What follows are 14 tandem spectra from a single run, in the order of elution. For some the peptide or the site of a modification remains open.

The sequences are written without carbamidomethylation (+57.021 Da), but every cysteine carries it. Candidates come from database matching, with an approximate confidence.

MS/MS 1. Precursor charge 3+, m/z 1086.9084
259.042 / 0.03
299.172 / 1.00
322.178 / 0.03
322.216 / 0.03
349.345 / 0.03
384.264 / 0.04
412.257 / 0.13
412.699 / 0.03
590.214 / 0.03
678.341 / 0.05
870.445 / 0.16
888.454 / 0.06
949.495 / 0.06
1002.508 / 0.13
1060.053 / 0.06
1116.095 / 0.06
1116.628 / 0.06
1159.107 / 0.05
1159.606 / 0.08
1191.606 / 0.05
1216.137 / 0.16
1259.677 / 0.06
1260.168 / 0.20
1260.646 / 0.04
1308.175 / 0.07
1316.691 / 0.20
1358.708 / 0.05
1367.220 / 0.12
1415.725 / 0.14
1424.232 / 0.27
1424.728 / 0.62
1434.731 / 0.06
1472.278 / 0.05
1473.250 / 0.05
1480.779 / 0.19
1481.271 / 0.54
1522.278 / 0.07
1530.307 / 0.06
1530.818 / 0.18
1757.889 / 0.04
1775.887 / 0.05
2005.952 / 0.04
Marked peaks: {"299.172": "b3", "384.264": "a4", "412.257": "b4", "678.341": "y6", "888.454": "y16(2+)", "949.495": "y9", "1116.095": "y20(2+)", "1159.606": "y21(2+)", "1191.606": "y11", "1216.137": "y22(2+)", "1259.677": "y23(2+)", "1308.175": "y24-17(2+)", "1316.691": "y24(2+)", "1358.708": "y25-17(2+)", "1367.220": "y25(2+)", "1415.725": "y26-17(2+)", "1424.232": "y26(2+)", "1424.728": "y26(2+) iso1", "1434.731": "y13", "1472.278": "y27-17(2+)", "1480.779": "y27(2+)", "1481.271": "y27(2+) iso1", "1530.307": "y28(2+)", "1530.818": "y28(2+) iso1", "1757.889": "y16-18", "1775.887": "y16"}
Peptide candidates:
* AQVINTNSLSLITQNNIN(+0.98)KNQSALSSSIER 0.75
* AQVINTNSLSLITQNN(+0.98)INKNQSALSSSIER 0.05
* AQVINTNSLSLITQN(+0.98)NINKNQSALSSSIER 0.05
* none of these 0.15
Too few site-determining ions to place the modification firmly.

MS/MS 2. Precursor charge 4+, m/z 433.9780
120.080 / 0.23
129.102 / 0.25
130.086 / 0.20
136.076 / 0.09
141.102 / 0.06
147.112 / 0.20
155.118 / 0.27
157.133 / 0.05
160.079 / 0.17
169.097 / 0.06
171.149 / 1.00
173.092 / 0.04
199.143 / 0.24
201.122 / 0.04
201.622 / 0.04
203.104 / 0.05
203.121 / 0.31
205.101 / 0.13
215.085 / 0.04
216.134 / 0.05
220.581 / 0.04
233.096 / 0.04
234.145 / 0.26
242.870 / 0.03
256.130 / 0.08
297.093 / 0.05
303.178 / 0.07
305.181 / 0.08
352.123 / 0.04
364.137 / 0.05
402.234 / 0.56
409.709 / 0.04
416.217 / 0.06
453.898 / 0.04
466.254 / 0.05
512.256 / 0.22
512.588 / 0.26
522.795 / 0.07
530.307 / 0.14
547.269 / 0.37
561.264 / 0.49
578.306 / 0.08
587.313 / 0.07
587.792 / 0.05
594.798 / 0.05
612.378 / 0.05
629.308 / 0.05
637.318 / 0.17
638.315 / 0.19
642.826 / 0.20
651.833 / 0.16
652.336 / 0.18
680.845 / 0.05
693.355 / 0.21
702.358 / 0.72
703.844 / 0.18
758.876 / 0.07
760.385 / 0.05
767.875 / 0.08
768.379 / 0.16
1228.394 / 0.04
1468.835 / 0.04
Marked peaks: none
Peptide candidates: no reliable match

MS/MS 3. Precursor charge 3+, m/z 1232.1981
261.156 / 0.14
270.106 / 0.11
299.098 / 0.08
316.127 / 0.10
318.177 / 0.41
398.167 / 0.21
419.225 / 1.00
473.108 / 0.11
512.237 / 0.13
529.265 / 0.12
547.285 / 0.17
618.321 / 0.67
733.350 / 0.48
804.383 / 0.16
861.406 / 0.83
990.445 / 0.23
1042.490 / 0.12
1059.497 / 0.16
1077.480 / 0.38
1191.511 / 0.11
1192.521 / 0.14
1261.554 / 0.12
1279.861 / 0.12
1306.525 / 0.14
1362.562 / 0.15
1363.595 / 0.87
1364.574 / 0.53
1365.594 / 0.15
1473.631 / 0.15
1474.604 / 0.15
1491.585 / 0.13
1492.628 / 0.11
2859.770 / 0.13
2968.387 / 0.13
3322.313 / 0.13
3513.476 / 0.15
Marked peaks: {"261.156": "y2", "270.106": "b3-18", "316.127": "int. WE", "318.177": "y3", "398.167": "b4-18", "419.225": "y4", "512.237": "b5-17", "529.265": "b5", "547.285": "y5", "618.321": "y6", "733.350": "y7", "804.383": "y8", "861.406": "y9", "990.445": "y10", "1059.497": "b10", "1077.480": "y11", "1192.521": "y12", "1261.554": "b12-18", "1363.595": "y14", "1473.631": "y15-18", "1474.604": "y15-17"}
Peptide candidates:
* GETQINSDLTGYGQWEYNFQGNN(+0.98)SEGADAQTGNK 0.65
* GETQINSDLTGYGQWEYNFQGN(+0.98)NSEGADAQTGNK 0.25
Too few site-determining ions to place the modification firmly.

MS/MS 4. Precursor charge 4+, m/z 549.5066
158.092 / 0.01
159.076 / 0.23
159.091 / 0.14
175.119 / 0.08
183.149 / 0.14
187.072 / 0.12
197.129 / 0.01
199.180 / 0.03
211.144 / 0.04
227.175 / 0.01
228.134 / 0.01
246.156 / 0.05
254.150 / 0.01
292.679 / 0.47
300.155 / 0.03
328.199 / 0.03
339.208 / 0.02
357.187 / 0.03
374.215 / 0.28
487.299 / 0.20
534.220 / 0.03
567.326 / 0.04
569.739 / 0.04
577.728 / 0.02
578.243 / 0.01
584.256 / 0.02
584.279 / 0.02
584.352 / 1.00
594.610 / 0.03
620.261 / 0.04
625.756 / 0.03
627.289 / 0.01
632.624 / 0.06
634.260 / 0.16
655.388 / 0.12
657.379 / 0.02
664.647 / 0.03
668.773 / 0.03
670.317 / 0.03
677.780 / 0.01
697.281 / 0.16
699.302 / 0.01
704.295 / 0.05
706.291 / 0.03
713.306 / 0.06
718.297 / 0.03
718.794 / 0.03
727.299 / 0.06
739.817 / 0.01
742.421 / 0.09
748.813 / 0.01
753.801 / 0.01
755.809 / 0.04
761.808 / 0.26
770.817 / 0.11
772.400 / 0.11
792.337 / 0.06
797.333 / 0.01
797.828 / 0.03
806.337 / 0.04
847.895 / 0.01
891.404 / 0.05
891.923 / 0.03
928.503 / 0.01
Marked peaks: {"158.092": "y1-17", "159.076": "a2", "159.091": "immonium W", "175.119": "y1", "183.149": "int. PI-28", "187.072": "b2", "211.144": "int. PI", "228.134": "int. LN", "246.156": "y2", "292.679": "y5(2+)", "300.155": "b3", "328.199": "y6(2+)", "357.187": "y3-17", "374.215": "y3", "487.299": "y4", "567.326": "y5-17", "584.352": "y5", "655.388": "y6", "742.421": "y7", "847.895": "y16(2+)", "891.404": "y17(2+)", "928.503": "y8"}
Peptide candidates:
* DALNSGDTAALAEWSAPIQAR + a calcium ion in place of two protons (+37.947 Da) (site open) 0.90

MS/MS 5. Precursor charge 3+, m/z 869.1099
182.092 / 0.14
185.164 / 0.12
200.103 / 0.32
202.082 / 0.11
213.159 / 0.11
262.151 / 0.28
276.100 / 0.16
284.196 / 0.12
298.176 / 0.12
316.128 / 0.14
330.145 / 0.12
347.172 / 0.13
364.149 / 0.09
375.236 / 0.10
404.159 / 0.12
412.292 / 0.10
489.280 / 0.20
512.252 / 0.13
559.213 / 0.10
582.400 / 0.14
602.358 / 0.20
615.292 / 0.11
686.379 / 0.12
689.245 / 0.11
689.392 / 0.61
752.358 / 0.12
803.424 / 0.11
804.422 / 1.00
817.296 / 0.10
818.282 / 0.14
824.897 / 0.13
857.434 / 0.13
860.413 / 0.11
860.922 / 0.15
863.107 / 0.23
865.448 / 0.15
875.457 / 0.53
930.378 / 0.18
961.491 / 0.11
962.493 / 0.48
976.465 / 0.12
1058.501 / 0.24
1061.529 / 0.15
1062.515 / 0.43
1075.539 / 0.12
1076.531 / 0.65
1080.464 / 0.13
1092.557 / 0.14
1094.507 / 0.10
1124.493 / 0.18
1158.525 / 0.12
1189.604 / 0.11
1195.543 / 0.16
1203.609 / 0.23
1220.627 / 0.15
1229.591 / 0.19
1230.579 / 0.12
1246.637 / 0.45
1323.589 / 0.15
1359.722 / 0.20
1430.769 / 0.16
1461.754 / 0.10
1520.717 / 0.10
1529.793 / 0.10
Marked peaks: {"182.092": "b2-18", "200.103": "b2", "202.082": "int. NS", "262.151": "y2", "284.196": "int. VAL", "330.145": "b3-17", "347.172": "b3", "375.236": "y3", "412.292": "int. LKVA", "489.280": "y4", "559.213": "b5-18", "602.358": "y5", "615.292": "b11-17(2+)", "689.245": "b6-17", "689.392": "y6", "804.422": "y7", "817.296": "b7-18", "818.282": "b7-17", "863.107": "precursor-18(3+)", "875.457": "y8", "930.378": "b8-18", "962.493": "y9", "1076.531": "y10", "1158.525": "b10-17", "1189.604": "y11", "1203.609": "y22(2+)", "1246.637": "y12", "1359.722": "y13", "1430.769": "y14", "1529.793": "b14"}
Peptide candidates:
* QAFDDEELKVALGLNSAN(+0.98)SINISR 0.99
Calculated mass: 2604.3031 Da

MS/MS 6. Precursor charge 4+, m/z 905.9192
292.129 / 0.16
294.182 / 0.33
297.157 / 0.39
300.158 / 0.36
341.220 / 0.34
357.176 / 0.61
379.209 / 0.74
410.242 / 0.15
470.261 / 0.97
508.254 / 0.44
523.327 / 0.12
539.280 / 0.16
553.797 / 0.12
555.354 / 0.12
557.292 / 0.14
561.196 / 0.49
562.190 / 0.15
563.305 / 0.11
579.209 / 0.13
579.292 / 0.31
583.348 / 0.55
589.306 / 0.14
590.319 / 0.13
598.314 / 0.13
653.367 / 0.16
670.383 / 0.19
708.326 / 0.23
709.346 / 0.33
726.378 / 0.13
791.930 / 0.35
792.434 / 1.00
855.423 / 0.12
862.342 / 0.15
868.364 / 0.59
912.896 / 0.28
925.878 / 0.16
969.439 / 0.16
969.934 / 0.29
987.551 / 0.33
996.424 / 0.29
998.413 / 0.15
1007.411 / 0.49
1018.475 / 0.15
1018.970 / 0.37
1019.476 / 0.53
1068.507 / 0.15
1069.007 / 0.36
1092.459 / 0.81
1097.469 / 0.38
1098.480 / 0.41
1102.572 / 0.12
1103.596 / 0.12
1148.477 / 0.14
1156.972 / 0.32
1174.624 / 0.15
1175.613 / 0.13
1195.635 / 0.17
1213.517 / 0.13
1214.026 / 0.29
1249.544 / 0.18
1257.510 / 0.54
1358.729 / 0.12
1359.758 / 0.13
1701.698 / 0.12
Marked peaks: {"292.129": "int. YQ", "300.158": "int. LEG", "341.220": "b3", "357.176": "int. INE", "379.209": "y3", "470.261": "b4", "508.254": "y4", "555.354": "a5", "579.292": "y5", "583.348": "b5", "670.383": "b6", "708.326": "y6", "868.364": "y7", "925.878": "y16(2+)", "996.424": "y8", "998.413": "y17-18(2+)", "1007.411": "y17(2+)", "1092.459": "y19(2+)", "1097.469": "y9", "1098.480": "y9 iso1", "1148.477": "y20-17(2+)", "1156.972": "y20(2+)", "1195.635": "b12", "1213.517": "y21(2+)", "1214.026": "y21(2+) iso1", "1257.510": "y10"}
Peptide candidates:
* IINEISPAANTALEGLYQSGDALCTQCEAEGFR with a sodium ion in place of a proton (+21.982 Da) (unlocalised) 0.90

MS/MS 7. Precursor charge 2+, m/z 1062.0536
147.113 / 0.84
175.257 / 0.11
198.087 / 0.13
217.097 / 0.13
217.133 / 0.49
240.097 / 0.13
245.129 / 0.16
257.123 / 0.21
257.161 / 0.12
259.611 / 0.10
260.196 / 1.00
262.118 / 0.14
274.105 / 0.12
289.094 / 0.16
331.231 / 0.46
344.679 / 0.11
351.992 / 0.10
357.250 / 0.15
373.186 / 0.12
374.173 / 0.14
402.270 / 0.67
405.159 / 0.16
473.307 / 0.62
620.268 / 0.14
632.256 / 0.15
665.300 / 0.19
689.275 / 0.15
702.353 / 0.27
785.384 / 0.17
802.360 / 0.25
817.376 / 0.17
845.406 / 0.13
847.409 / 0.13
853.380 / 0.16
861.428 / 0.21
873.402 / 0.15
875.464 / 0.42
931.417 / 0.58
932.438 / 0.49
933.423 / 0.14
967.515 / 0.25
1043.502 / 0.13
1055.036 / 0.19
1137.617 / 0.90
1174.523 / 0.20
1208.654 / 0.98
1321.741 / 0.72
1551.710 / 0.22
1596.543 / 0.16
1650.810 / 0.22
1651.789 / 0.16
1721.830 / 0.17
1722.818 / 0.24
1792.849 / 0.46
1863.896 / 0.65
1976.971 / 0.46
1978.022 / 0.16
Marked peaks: none
Peptide candidates: unassigned

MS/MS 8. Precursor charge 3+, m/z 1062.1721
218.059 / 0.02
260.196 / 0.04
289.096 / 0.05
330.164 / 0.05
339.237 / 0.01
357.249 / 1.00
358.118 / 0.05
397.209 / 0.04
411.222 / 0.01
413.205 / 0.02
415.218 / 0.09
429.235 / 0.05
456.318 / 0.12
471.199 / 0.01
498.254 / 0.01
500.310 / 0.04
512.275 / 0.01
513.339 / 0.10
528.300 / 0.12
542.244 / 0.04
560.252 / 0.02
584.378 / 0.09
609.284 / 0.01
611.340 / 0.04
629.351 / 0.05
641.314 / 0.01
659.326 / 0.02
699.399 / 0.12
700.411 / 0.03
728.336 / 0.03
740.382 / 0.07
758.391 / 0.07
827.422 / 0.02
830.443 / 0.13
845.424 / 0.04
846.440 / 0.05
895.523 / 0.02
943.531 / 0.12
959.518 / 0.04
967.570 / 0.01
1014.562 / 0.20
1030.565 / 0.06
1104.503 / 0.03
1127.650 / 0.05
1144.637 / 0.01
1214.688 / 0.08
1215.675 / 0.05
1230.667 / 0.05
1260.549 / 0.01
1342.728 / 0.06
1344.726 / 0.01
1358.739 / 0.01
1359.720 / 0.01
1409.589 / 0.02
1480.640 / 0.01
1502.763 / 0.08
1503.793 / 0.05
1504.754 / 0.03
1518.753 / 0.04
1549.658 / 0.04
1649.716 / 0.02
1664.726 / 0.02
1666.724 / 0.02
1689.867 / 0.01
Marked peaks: {"218.059": "int. CG", "260.196": "y2", "289.096": "int. CGA", "330.164": "int. SEI", "339.237": "y3-18", "357.249": "y3", "397.209": "b4-18", "415.218": "b4", "429.235": "int. VSEI", "456.318": "y4", "500.310": "a5", "513.339": "y5", "528.300": "b5", "584.378": "y6", "611.340": "b6-18", "629.351": "b6", "699.399": "y7", "740.382": "b7-18", "758.391": "b7", "827.422": "b8-18", "830.443": "y8", "845.424": "b8", "943.531": "y9", "1014.562": "y10", "1104.503": "b11", "1127.650": "y11", "1214.688": "y12", "1260.549": "b13-18", "1342.728": "y14", "1502.763": "y15", "1664.726": "b17-18"}
Peptide candidates:
* VVSEITESN(+0.98)GSSSM(+15.99)ASVCGASLALMDAGVPIK 0.98
Calculated mass: 3183.4985 Da

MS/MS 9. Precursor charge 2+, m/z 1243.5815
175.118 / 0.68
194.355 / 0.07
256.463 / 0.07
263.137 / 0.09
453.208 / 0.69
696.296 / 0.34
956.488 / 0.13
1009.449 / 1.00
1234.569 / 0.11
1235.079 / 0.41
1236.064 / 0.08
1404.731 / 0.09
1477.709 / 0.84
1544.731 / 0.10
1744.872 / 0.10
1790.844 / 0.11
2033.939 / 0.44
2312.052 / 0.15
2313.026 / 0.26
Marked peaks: {"175.118": "y1", "453.208": "y3", "696.296": "y6", "1009.449": "y9", "1234.569": "precursor-18(2+)", "1235.079": "precursor-17(2+)", "1477.709": "b14", "1790.844": "b17", "2033.939": "b20", "2312.052": "b22"}
Peptide candidates:
* SVLCIGGSWLVPADALEAGDYDR, carrying a sodium ion in place of a proton (+21.982 Da) at an undetermined site 0.40
* none of these 0.60

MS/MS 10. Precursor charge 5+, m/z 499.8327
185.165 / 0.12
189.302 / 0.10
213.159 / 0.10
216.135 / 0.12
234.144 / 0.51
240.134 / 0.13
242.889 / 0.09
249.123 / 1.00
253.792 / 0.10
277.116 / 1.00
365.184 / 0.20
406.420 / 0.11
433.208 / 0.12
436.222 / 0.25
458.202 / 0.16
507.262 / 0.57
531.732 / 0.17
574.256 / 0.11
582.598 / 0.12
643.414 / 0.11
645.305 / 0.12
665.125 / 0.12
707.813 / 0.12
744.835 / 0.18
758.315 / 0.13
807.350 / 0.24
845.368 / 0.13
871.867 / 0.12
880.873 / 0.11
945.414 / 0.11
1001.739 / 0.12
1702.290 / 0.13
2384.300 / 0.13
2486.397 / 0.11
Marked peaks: none
Peptide candidates: unknown

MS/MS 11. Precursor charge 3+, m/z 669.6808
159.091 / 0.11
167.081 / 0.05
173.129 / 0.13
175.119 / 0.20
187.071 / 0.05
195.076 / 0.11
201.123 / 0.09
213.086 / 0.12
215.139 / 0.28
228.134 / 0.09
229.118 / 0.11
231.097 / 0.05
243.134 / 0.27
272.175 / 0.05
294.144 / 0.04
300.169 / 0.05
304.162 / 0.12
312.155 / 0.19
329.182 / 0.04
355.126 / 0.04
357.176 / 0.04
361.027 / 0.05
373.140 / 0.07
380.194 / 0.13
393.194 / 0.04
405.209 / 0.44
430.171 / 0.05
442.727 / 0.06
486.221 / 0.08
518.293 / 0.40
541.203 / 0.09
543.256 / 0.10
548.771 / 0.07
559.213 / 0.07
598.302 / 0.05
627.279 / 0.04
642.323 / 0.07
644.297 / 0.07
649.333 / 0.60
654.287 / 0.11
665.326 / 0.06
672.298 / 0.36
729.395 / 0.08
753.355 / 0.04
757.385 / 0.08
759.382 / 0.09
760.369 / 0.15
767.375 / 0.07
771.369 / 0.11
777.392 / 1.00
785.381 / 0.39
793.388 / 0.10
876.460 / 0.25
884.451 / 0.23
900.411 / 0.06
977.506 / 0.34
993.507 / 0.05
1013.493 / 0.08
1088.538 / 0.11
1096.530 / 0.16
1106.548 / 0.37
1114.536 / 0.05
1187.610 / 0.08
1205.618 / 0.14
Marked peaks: {"159.091": "immonium W", "175.119": "y1", "215.139": "a2", "243.134": "b2", "304.162": "y2", "329.182": "a4", "357.176": "b4", "405.209": "y3", "430.171": "int. GGEW", "486.221": "b5", "518.293": "y4", "654.287": "b6-18", "665.326": "y5", "672.298": "b6", "757.385": "a7", "767.375": "b7-18", "785.381": "b7", "884.451": "b8", "1013.493": "b9", "1096.530": "b10-18", "1114.536": "b10"}
Peptide candidates:
* IEGGEWLVETVKM(+15.99)LTER picked at isotope +1 0.99
Calculated mass: 2005.0190 Da

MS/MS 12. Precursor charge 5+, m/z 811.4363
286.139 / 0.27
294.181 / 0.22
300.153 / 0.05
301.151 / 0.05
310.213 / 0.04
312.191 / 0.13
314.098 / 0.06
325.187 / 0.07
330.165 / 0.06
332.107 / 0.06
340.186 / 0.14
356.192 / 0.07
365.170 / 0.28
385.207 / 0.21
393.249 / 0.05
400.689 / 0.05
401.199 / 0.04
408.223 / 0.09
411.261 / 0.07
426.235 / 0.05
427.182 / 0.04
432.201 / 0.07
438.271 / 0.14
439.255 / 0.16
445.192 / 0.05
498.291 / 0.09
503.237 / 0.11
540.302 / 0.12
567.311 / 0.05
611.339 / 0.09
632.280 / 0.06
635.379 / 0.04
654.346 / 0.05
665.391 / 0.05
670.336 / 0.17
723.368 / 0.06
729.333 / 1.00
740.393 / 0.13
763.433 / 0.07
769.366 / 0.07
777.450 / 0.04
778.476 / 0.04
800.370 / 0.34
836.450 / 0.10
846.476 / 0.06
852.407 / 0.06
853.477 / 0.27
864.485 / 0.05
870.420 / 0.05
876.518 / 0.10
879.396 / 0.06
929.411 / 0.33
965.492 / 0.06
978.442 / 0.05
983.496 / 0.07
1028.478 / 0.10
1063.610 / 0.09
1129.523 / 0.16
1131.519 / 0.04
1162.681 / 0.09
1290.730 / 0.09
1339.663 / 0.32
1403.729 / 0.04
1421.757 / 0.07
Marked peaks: {"286.139": "b3", "294.181": "int. TLP-18", "300.153": "int. VEA", "310.213": "int. PLV", "312.191": "int. TLP", "314.098": "int. DDT-18", "325.187": "int. PVGA", "330.165": "int. TID", "332.107": "int. DDT", "340.186": "int. PEI", "356.192": "int. LNQ", "365.170": "y6(2+)", "385.207": "b4", "400.689": "y7(2+)", "401.199": "int. ATID", "411.261": "int. PITV", "426.235": "int. PVGAT", "427.182": "int. EAPE", "432.201": "y3", "439.255": "int. PLVE", "445.192": "int. TIDD", "498.291": "b5", "503.237": "y4", "540.302": "int. PITVE", "611.339": "int. PITVEA", "632.280": "y5", "670.336": "y12(2+)", "723.368": "b7-17", "729.333": "y6", "740.393": "b7", "800.370": "y7", "836.450": "b8-17", "853.477": "b8", "929.411": "y8", "1028.478": "y9", "1063.610": "b10", "1129.523": "y10", "1162.681": "b11", "1339.663": "y12"}
Peptide candidates:
* DVAVLNQLPLVEPEIVPVGATIDDTLPITVEAPEACPR picked at isotope +2 0.90
Calculated mass: 4050.1235 Da

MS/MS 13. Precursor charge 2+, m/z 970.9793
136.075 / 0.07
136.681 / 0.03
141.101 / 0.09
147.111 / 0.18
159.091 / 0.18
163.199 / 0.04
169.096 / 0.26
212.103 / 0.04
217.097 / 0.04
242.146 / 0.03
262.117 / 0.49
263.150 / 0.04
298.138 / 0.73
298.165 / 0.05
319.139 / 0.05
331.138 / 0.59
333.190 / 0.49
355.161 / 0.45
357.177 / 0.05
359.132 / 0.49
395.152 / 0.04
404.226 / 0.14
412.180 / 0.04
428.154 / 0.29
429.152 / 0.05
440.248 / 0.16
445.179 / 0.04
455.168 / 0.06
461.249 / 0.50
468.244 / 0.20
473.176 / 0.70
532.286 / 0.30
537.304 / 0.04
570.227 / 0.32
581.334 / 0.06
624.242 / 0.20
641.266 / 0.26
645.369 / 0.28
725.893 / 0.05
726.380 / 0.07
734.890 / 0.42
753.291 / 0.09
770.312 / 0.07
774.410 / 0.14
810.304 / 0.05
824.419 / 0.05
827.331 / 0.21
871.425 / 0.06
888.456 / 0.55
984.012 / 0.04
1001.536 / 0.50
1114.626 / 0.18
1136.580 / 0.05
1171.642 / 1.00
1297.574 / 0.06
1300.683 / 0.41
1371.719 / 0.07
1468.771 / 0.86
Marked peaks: {"141.101": "int. PA-28", "147.111": "y1", "159.091": "immonium W", "169.096": "int. PA", "212.103": "int. NP", "262.117": "int. FN", "298.138": "int. PAE", "319.139": "int. GFN", "331.138": "a4", "333.190": "y2", "355.161": "int. PAEG", "357.177": "int. INE", "359.132": "b4", "404.226": "y3", "412.180": "int. NPAE", "445.179": "a5", "455.168": "b5-18", "461.249": "y4", "468.244": "int. PAEGL", "473.176": "b5", "532.286": "y5", "570.227": "b6", "624.242": "b7-17", "641.266": "b7", "645.369": "y6", "726.380": "y14-17(2+)", "734.890": "y14(2+)", "770.312": "b8", "774.410": "y7", "810.304": "b9-17", "827.331": "b9", "871.425": "y8-17", "888.456": "y8", "1001.536": "y9", "1114.626": "y10", "1171.642": "y11", "1300.683": "y12", "1371.719": "y13", "1468.771": "y14"}
Peptide candidates:
* GN(-17.03)GFNPAEGLINELAGAWK 0.70
* none of these 0.30

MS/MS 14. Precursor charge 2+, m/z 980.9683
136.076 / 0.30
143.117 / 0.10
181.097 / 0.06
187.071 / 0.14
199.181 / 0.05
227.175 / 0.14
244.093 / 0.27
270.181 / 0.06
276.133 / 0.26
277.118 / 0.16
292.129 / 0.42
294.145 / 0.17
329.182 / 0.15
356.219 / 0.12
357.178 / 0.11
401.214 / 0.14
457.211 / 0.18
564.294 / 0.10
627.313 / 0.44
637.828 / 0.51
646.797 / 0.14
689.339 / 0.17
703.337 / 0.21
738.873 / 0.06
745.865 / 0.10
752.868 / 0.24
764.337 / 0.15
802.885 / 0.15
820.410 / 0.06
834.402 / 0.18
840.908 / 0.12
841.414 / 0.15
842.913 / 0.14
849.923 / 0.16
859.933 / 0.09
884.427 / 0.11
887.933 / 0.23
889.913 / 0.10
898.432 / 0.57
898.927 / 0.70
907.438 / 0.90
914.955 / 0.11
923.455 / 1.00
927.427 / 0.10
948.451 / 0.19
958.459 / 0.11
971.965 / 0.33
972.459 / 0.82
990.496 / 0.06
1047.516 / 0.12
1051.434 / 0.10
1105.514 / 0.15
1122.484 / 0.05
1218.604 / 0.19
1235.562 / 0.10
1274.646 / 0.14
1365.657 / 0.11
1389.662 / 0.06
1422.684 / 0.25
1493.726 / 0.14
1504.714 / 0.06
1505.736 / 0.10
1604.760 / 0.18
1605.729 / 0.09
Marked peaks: none
Peptide candidates: no peptide assigned

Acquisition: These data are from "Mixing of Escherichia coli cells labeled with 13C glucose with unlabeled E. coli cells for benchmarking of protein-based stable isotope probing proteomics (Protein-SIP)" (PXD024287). Sampled organism(s): Escherichia coli. Benchmark for protein-based stable isotope probing (Protein-SIP) algorithms. Escherichia coli was grown to near-complete labeling on M9 glucose in which 1% or 10% of the glucose was single-carbon (13C2) or fully labeled (13C1-6) 13C glucose, in triplicate cultures. Labeled cells were then mixed with unlabeled cells at fixed ratios (50% to 99% unlabeled) to test quantification of partial labeling. The sample: strain: K-12; material: cell pellet; medium: M9 minimal medium with glucose. Proteins were subjected to digestion with trypsin. Instrument used: Q Exactive Plus. Fragmentation used: HCD.